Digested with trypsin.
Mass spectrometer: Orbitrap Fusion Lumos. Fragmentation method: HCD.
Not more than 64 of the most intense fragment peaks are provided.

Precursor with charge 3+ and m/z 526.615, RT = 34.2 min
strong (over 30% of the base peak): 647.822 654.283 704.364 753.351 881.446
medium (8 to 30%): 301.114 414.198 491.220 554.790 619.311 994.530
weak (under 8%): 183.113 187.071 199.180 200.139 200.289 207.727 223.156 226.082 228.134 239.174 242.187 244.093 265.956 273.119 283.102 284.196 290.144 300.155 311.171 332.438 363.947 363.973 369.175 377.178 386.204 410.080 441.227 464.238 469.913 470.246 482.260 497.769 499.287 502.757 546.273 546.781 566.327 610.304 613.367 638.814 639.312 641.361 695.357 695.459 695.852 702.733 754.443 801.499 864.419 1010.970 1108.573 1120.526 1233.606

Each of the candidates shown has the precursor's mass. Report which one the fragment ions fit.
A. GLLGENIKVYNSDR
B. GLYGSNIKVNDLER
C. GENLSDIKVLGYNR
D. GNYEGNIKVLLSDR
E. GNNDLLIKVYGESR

A (GLLGENIKVYNSDR).

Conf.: 99%
Matched peaks: 187.071 (internal GE), 200.139 (internal NI-CO), 226.082 (internal EN-H2O), 228.134 (internal NI), 242.187 (internal IK), 244.093 (internal EN), 273.119 (y2-NH3), 283.102 (internal GEN-H2O), 284.196 (b3), 290.144 (y2), 300.155 (internal LGE), 301.114 (internal GEN), 377.178 (y3), 414.198 (internal LGEN), 441.227 (y7^2+), 469.913 (y12^3+), 491.220 (y4), 497.769 (y8^2+), 546.273 (y9-NH3^2+), 554.790 (y9^2+), 610.304 (y10-H2O^2+), 619.311 (y10^2+), 638.814 (y11-H2O^2+), 639.312 (y11-NH3^2+), 647.822 (y11^2+), 654.283 (y5), 695.357 (y12-H2O^2+), 695.852 (y12-NH3^2+), 704.364 (y12^2+), 753.351 (y6), 864.419 (y7-NH3), 881.446 (y7), 994.530 (y8), 1108.573 (y9)